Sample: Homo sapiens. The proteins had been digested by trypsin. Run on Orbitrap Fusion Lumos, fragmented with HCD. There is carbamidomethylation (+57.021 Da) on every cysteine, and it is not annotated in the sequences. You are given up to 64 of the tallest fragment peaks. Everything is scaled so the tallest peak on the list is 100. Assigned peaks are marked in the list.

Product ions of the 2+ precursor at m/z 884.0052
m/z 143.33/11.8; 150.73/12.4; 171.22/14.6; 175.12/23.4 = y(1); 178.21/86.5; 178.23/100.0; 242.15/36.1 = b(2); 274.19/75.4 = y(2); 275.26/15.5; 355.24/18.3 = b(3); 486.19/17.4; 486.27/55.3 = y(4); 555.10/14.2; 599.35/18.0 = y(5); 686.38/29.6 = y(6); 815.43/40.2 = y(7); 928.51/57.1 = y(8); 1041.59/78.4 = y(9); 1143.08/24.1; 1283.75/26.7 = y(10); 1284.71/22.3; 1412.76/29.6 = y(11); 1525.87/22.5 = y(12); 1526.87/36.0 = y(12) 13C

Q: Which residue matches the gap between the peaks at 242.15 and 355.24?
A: The spacing of 113.09 matches leucine or isoleucine (L/I), whose residue mass is 113.08.

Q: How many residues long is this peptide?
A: 14 residues in total.

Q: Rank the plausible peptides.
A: LQLEK(gg)LLESLPDVR
Confidence in the match: 0.99

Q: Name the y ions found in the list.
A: y1, y2, y4, y5, y6, y7, y8, y9, y10, y11 and y12.

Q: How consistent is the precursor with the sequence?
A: Calc. m/z 884.0042, error +1.2 ppm.

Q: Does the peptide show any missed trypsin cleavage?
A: Missed cleavages: none.